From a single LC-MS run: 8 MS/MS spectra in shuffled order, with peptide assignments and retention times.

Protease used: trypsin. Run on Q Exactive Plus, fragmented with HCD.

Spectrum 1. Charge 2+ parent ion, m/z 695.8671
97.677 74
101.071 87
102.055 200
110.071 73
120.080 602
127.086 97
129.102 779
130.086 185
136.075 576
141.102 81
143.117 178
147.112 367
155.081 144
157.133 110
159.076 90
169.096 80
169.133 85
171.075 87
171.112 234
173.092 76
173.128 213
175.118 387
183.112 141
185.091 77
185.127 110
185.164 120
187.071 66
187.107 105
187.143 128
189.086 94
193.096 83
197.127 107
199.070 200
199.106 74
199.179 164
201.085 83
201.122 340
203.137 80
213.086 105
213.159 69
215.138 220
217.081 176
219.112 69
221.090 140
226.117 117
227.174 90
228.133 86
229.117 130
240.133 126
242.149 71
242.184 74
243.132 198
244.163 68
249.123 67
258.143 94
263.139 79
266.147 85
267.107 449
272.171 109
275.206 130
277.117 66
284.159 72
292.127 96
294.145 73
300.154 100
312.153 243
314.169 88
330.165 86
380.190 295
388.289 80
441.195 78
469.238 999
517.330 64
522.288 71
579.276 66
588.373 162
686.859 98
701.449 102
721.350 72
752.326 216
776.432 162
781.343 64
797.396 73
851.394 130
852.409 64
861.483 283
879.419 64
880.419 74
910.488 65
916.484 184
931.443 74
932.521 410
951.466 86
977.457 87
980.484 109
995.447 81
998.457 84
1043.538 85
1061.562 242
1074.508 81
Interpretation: ESLEAC(+57.02)LAELKK
Certainty: 99%
Fragment ions: 147.112 = y1 | 275.206 = y2 | 388.289 = y3 | 517.330 = y4 | 588.373 = y5 | 701.449 = y6 | 861.483 = y7 | 932.521 = y8 | 1061.562 = y9 | 217.081 = b2 | 330.165 = b3 | 129.102 = y1-H2O | 130.086 = y1-NH3 | 1043.538 = y9-H2O | 199.070 = b2-H2O | 312.153 = b3-H2O | 441.195 = b4-H2O | 102.055 = a1 | 189.086 = a2 | 686.859 = parent-H2O^2+ | 314.169 = int(LEA)
tR = 80.7 min

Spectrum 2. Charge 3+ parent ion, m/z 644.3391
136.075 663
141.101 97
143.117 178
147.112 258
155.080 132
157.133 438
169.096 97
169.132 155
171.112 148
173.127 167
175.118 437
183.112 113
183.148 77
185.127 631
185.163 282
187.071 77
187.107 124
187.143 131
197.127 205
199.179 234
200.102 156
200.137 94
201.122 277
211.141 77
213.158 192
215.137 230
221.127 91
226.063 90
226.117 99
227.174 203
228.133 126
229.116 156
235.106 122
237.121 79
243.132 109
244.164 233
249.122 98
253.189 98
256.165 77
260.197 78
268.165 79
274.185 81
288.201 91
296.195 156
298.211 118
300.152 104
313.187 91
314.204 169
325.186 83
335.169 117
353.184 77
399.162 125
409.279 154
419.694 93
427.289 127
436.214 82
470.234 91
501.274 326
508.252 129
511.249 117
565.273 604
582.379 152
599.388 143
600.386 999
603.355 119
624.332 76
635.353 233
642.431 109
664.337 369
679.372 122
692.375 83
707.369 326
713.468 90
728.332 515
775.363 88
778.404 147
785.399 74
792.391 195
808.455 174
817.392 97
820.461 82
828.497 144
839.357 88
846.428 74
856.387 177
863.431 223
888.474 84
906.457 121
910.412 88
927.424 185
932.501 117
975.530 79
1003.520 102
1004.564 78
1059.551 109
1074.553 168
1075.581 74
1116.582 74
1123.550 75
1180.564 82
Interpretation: IALPGPTTGPVAQYGSM(+15.99)VR
Certainty: 99%
Fragment ions: 175.118 = y1 | 274.185 = y2 | 508.252 = y4 | 565.273 = y5 | 728.332 = y6 | 856.387 = y7 | 927.424 = y8 | 1123.550 = y10 | 1180.564 = y11 | 817.392 = y16^2+ | 185.127 = b2 | 298.211 = b3 | 808.455 = b9 | 1004.564 = b11 | 501.274 = y5-CH4SO | 664.337 = y6-CH4SO | 792.391 = y7-CH4SO | 839.357 = y7-NH3 | 419.694 = y7-H2O^2+ | 863.431 = y8-CH4SO | 910.412 = y8-NH3 | 1059.551 = y10-CH4SO | 785.399 = y16-CH4SO^2+ | 157.133 = a2 | 268.165 = int(LPG) | 300.152 = int(PTT) | 325.186 = int(GPVA) | 511.249 = int(PGPTTG) | 136.075 = Imm-Y
tR = 92.2 min

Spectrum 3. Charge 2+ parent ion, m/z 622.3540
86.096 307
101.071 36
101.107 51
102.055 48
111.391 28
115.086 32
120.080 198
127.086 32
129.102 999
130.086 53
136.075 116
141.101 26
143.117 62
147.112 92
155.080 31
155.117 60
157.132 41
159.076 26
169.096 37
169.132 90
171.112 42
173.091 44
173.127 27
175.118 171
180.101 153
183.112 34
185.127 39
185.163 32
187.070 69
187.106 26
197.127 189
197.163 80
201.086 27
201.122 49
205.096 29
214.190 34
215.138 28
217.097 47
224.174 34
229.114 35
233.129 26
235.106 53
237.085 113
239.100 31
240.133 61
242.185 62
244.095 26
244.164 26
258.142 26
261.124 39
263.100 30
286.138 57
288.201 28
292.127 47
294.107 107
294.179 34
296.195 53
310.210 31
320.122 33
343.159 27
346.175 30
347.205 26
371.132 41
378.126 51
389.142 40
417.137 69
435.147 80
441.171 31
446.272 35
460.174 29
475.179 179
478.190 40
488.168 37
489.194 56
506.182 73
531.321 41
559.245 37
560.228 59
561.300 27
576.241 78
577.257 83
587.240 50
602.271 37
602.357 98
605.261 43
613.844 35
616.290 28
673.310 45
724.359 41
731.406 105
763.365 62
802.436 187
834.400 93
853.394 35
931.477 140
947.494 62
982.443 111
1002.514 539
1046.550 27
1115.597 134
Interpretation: KIAEAEAALTAR
Certainty: 99%
Fragment ions: 175.118 = y1 | 347.205 = y3 | 531.321 = y5 | 602.357 = y6 | 731.406 = y7 | 802.436 = y8 | 931.477 = y9 | 1002.514 = y10 | 1115.597 = y11 | 242.185 = b2 | 224.174 = b2-H2O | 296.195 = b3-NH3 | 101.107 = a1 | 214.190 = a2 | 343.159 = int(AEAA) | 86.096 = Imm-L/I | 102.055 = Imm-E
tR = 41.8 min

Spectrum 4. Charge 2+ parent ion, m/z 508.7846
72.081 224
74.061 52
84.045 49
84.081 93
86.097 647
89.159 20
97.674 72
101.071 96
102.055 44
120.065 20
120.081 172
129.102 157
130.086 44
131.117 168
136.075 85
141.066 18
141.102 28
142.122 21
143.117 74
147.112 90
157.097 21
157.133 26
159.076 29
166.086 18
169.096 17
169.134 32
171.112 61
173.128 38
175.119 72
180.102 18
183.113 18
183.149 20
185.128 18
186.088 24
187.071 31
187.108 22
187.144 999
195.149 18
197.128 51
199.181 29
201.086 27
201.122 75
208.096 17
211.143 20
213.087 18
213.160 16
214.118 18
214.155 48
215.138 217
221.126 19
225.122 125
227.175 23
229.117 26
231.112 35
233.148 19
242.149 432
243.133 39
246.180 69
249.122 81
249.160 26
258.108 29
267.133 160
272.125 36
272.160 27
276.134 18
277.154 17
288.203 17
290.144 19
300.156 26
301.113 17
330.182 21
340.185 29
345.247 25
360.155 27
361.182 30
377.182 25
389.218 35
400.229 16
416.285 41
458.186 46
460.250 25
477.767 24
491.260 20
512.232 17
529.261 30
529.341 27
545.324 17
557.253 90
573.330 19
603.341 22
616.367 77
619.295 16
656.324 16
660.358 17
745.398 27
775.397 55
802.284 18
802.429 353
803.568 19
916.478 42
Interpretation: TLGEAEAVVK
Certainty: 99%
Fragment ions: 147.112 = y1 | 246.180 = y2 | 345.247 = y3 | 416.285 = y4 | 545.324 = y5 | 616.367 = y6 | 745.398 = y7 | 802.429 = y8 | 215.138 = b2 | 272.160 = b3 | 129.102 = y1-H2O | 130.086 = y1-NH3 | 197.128 = b2-H2O | 74.061 = a1 | 187.144 = a2 | 143.117 = int(LG-CO) | 159.076 = int(GE-CO) | 171.112 = int(LG) | 187.071 = int(GE) | 201.086 = int(EA) | 258.108 = int(GEA) | 272.125 = int(AEA) | 300.156 = int(LGE) | 72.081 = Imm-V | 84.045 = Imm-E-H2O | 84.081 = Imm-K-NH3 | 86.097 = Imm-L/I | 102.055 = Imm-E
tR = 45.5 min

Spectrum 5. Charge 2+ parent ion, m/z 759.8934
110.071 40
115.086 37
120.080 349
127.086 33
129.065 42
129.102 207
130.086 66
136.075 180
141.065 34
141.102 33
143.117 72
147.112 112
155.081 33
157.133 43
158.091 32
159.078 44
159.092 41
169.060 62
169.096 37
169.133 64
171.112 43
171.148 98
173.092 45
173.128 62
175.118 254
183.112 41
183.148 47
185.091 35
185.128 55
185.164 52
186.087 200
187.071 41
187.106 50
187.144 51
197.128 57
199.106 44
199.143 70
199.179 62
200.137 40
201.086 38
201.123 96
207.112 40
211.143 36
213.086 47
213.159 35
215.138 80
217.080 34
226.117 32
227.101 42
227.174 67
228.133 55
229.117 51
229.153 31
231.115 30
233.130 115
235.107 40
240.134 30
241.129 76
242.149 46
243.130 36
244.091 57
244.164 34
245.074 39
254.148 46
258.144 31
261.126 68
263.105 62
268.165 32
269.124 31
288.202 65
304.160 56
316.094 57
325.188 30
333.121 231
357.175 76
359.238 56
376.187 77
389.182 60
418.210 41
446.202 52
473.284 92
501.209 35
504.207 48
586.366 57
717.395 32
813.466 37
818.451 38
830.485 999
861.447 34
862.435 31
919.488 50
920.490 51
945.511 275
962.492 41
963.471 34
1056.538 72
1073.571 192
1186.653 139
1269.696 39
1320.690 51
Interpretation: GQM(+15.99)LQDPFLNALR
Certainty: 99%
Fragment ions: 175.118 = y1 | 288.202 = y2 | 359.238 = y3 | 473.284 = y4 | 586.366 = y5 | 830.485 = y7 | 945.511 = y8 | 1073.571 = y9 | 1186.653 = y10 | 186.087 = b2 | 333.121 = b3 | 446.202 = b4 | 813.466 = y7-NH3 | 1056.538 = y9-NH3 | 1269.696 = y11-CH4SO | 169.060 = b2-NH3 | 269.124 = b3-CH4SO | 316.094 = b3-NH3 | 158.091 = a2 | 418.210 = a4 | 157.133 = int(AL-CO) | 185.091 = int(DP-CO) | 185.128 = int(AL) | 200.137 = int(LN-CO) | 213.086 = int(DP) | 228.133 = int(LN) | 233.130 = int(M(+15.99)L-CO) | 242.149 = int(LQ) | 244.091 = int(QD) | 261.126 = int(M(+15.99)L) | 357.175 = int(LQD) | 389.182 = int(QM(+15.99)L) | 504.207 = int(M(+15.99)LQD) | 120.080 = Imm-F
tR = 102.6 min

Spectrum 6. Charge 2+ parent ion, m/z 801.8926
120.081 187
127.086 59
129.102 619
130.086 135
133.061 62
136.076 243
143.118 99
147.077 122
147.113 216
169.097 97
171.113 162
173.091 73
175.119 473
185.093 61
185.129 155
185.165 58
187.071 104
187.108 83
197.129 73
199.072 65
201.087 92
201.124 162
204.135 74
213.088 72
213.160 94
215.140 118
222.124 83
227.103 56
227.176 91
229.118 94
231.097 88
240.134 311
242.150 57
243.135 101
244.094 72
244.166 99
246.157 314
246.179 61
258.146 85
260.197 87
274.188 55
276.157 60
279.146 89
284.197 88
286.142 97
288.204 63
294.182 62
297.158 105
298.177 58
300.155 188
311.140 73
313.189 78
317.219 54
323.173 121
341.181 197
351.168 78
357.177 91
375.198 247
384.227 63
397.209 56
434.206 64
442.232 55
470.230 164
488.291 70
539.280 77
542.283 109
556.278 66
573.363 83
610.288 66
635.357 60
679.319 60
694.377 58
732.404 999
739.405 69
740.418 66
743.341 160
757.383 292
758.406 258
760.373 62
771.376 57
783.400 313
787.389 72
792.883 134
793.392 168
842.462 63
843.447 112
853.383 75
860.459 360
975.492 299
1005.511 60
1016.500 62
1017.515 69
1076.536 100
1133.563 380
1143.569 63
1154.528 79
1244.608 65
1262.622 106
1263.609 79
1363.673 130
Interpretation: (-17.03)-QKTEGTDQPFIEAR
Certainty: 99%
Fragment ions: 175.119 = y1 | 246.157 = y2 | 375.198 = y3 | 488.291 = y4 | 635.357 = y5 | 732.404 = y6 | 860.459 = y7 | 975.492 = y8 | 1076.536 = y9 | 1133.563 = y10 | 1262.622 = y11 | 1363.673 = y12 | 240.134 = b2 | 341.181 = b3 | 470.230 = b4 | 679.319 = b12^2+ | 842.462 = y7-H2O | 843.447 = y7-NH3 | 1244.608 = y11-H2O | 222.124 = b2-H2O | 323.173 = b3-H2O | 610.288 = b6-H2O | 853.383 = b8-H2O | 313.189 = a3 | 442.232 = a4 | 792.883 = parent-H2O^2+ | 793.392 = parent-NH3^2+ | 173.091 = int(EA-CO) | 187.071 = int(EG) | 201.087 = int(EA) | 213.088 = int(TE-H2O) | 215.140 = int(IE-CO) | 231.097 = int(TE) | 243.135 = int(IE) | 244.094 = int(DQ) | 120.081 = Imm-F
tR = 56.8 min

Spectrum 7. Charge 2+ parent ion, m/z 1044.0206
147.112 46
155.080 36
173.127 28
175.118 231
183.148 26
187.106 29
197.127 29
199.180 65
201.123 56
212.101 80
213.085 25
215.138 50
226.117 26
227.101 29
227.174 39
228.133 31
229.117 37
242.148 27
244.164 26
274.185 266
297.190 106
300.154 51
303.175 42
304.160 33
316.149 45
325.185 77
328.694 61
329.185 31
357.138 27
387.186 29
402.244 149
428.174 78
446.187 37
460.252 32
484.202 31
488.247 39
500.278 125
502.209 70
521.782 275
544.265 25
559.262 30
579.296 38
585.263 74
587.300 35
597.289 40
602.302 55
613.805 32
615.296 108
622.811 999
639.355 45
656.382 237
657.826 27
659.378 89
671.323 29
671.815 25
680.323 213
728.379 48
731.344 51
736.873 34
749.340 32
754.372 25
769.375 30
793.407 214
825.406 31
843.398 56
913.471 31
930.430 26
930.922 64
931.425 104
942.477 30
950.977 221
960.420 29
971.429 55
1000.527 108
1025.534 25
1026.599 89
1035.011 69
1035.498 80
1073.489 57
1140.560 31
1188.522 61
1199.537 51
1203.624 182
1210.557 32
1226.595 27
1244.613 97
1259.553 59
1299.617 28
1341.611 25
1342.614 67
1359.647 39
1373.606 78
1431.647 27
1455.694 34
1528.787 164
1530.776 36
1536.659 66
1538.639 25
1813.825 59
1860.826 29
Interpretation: ADISDLLDSDSLADRPEVR
Certainty: 99%
Fragment ions: 175.118 = y1 | 274.185 = y2 | 500.278 = y4 | 656.382 = y5 | 521.782 = y9^2+ | 579.296 = y10^2+ | 1244.613 = y11 | 622.811 = y11^2+ | 1359.647 = y12 | 680.323 = y12^2+ | 736.873 = y13^2+ | 793.407 = y14^2+ | 950.977 = y17^2+ | 300.154 = b3 | 387.186 = b4 | 502.209 = b5 | 615.296 = b6 | 728.379 = b7 | 843.398 = b8 | 930.430 = b9 | 1431.647 = b14 | 1813.825 = b17 | 639.355 = y5-NH3 | 754.372 = y6-NH3 | 1025.534 = y9-NH3 | 1140.560 = y10-NH3 | 1226.595 = y11-H2O | 613.805 = y11-H2O^2+ | 1342.614 = y12-NH3 | 671.323 = y12-H2O^2+ | 671.815 = y12-NH3^2+ | 1455.694 = y13-NH3 | 942.477 = y17-NH3^2+ | 484.202 = b5-H2O | 597.289 = b6-H2O | 587.300 = a6 | 1035.011 = parent-H2O^2+ | 1035.498 = parent-NH3^2+ | 173.127 = int(IS-CO) | 199.180 = int(LL-CO) | 201.123 = int(IS) | 227.101 = int(PE) | 227.174 = int(LL) | 229.117 = int(DI) | 316.149 = int(DIS)
tR = 95.5 min

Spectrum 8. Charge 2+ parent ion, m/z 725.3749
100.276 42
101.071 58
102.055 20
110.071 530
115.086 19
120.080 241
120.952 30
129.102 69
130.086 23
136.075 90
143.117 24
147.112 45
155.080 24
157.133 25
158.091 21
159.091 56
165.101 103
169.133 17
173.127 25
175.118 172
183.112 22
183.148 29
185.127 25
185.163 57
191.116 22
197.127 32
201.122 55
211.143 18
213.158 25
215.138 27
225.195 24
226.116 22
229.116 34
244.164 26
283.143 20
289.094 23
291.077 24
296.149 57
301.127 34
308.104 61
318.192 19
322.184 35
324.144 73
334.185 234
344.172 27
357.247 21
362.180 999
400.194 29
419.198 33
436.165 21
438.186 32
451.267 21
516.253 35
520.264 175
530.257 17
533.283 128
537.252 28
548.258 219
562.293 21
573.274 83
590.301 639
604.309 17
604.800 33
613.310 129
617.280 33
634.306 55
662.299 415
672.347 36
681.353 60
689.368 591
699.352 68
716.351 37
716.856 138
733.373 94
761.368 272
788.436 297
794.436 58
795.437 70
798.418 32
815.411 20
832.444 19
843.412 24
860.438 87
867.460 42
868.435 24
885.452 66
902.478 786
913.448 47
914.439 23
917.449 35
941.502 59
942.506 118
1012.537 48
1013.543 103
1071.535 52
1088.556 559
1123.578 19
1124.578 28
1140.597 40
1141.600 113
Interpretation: (-17.03)-QIHWNVVGPNFR
Certainty: 99%
Fragment ions: 175.118 = y1 | 322.184 = y2 | 533.283 = y4 | 590.301 = y5 | 689.368 = y6 | 788.436 = y7 | 902.478 = y8 | 1088.556 = y9 | 613.310 = y10^2+ | 362.180 = b3 | 548.258 = b4 | 662.299 = b5 | 761.368 = b6 | 860.438 = b7 | 917.449 = b8 | 158.091 = y1-NH3 | 419.198 = y3-NH3 | 516.253 = y4-NH3 | 573.274 = y5-NH3 | 672.347 = y6-NH3 | 885.452 = y8-NH3 | 1071.535 = y9-NH3 | 604.800 = y10-NH3^2+ | 344.172 = b3-H2O | 843.412 = b7-NH3 | 197.127 = a2 | 334.185 = a3 | 520.264 = a4 | 634.306 = a5 | 733.373 = a6 | 832.444 = a7 | 716.856 = parent-NH3^2+ | 155.080 = int(GP) | 296.149 = int(HW-CO) | 301.127 = int(WN) | 324.144 = int(HW) | 400.194 = int(WNV) | 438.186 = int(HWN) | 537.252 = int(HWNV) | 101.071 = Imm-Q | 110.071 = Imm-H | 120.080 = Imm-F | 159.091 = Imm-W
tR = 102.5 min